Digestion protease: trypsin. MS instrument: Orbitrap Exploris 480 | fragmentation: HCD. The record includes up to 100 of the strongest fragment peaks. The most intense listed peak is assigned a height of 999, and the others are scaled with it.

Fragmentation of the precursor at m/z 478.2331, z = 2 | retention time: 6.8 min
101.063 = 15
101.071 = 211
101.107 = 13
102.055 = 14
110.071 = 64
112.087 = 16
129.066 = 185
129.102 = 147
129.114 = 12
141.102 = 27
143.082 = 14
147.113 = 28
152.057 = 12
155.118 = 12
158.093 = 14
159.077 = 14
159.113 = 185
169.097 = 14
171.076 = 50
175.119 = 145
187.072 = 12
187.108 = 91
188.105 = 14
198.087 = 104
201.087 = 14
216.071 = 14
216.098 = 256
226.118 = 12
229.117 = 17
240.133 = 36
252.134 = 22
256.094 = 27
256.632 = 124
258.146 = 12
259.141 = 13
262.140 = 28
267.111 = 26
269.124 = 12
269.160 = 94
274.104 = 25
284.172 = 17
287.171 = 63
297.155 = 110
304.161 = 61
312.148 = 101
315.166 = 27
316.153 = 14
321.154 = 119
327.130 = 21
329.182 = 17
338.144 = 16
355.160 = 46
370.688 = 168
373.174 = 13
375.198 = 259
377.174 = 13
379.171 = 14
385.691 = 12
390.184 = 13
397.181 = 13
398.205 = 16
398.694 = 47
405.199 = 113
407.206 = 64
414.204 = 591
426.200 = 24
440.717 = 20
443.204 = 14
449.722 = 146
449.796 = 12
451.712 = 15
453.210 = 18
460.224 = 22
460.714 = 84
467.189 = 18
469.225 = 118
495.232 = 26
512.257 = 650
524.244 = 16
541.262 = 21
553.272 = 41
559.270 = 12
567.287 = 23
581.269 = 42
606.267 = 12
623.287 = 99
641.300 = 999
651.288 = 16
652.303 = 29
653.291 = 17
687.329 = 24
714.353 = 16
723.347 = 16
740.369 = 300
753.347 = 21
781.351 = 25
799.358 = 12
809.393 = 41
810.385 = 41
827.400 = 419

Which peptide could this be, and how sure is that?
GASVEHAER
How sure: 0.99

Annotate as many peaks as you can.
{"641.300": "y5", "512.257": "y4", "414.204": "y7++", "827.400": "y7", "740.369": "y6", "375.198": "y3", "216.098": "b3", "101.071": "a2", "129.066": "b2", "159.113": "SV-CO internal", "370.688": "y6++", "449.722": "y8++", "175.119": "y1", "256.632": "y4++", "321.154": "y5++", "469.225": "p-H2O++", "405.199": "y7-H2O++", "297.155": "b4-H2O", "198.087": "b3-H2O", "312.148": "y5-H2O++", "623.287": "y5-H2O", "187.108": "SV internal", "110.071": "imm. H", "287.171": "a4", "304.161": "y2", "581.269": "b6", "553.272": "a6", "809.393": "y7-H2O", "240.133": "ASV-H2O internal", "652.303": "b7", "315.166": "b4", "495.232": "y4-NH3", "267.111": "EH internal", "781.351": "b8", "426.200": "b5-H2O", "440.717": "y8-H2O++", "467.189": "EHAE internal", "453.210": "SVEH internal", "229.117": "VE internal", "338.144": "EHA internal", "112.087": "imm. R-NH3", "723.347": "y6-NH3", "102.055": "imm. E", "159.077": "AS internal", "158.093": "y1-NH3", "201.087": "AE internal", "316.153": "SVE internal", "188.105": "a3", "169.097": "SV-H2O internal", "258.146": "ASV internal", "129.114": "imm. R"}

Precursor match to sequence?
The expected m/z is 478.2332, making the error -0.3 ppm.

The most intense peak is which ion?
For m/z 641.300, the assignment is y5: the last 5 residues (EHAER), charge 1+.

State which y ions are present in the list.
y1, y2, y3, y4, y5, y6, y7 and y8.

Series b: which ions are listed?
b2, b3, b4, b6, b7 and b8.